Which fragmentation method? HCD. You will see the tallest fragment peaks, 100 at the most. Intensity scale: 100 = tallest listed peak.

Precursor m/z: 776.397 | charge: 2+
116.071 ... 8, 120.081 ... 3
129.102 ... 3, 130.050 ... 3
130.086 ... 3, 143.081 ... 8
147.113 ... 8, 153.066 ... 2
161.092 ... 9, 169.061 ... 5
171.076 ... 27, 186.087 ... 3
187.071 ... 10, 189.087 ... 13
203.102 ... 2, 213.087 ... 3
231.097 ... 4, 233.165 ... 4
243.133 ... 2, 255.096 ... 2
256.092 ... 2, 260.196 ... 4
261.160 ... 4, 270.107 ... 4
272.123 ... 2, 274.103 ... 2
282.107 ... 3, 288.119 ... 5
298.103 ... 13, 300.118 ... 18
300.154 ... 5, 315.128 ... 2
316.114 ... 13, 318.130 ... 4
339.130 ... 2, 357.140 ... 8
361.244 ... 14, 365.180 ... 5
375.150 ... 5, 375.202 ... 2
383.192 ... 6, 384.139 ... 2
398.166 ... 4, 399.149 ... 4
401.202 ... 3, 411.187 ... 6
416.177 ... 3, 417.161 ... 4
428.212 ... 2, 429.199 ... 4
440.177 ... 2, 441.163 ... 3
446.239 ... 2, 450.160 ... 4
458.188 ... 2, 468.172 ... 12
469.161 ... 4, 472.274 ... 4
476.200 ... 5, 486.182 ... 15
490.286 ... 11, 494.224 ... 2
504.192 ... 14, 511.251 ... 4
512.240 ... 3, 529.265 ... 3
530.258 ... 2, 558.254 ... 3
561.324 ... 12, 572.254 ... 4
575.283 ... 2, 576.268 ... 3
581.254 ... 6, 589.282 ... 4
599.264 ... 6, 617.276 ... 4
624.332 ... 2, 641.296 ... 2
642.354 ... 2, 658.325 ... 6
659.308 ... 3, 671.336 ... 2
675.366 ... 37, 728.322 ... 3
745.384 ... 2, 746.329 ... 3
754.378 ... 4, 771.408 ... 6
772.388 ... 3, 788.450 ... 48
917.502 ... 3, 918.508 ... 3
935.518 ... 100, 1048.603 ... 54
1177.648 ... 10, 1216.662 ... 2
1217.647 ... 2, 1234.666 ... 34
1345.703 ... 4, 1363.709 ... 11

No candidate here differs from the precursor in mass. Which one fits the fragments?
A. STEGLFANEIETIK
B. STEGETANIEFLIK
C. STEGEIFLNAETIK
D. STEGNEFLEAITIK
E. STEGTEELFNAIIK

C

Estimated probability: 0.99
Marked peaks:
120.081 → imm(F)
129.102 → y1-H2O
130.086 → y1-NH3
147.113 → y1
161.092 → a2
169.061 → int(EG-H2O)
171.076 → b2-H2O
186.087 → int(NA)
187.071 → int(EG)
189.087 → b2
203.102 → int(TE-CO)
213.087 → int(TE-H2O)
231.097 → int(TE)
233.165 → int(IF-CO)
243.133 → int(EI)
260.196 → y2
261.160 → int(IF)
270.107 → int(TEG-H2O)
288.119 → int(TEG)
298.103 → int(EGE-H2O)
300.118 → b3-H2O
300.154 → int(GEI)
315.128 → int(NAE)
316.114 → int(EGE)
318.130 → b3
357.140 → b4-H2O
361.244 → y3
375.150 → b4
375.202 → int(FLN)
416.177 → int(NAET)
417.161 → int(TEGE)
428.212 → int(LNAE)
429.199 → int(EGEI)
446.239 → int(FLNA)
472.274 → y4-H2O
476.200 → a5
486.182 → b5-H2O
490.286 → y4
504.192 → b5
561.324 → y5
589.282 → a6
599.264 → b6-H2O
617.276 → b6
675.366 → y6
746.329 → b7-H2O
788.450 → y7
917.502 → y8-H2O
918.508 → y8-H2O iso1
935.518 → y8
1048.603 → y9
1177.648 → y10
1216.662 → y11-H2O
1217.647 → y11-NH3
1234.666 → y11
1345.703 → y12-H2O
1363.709 → y12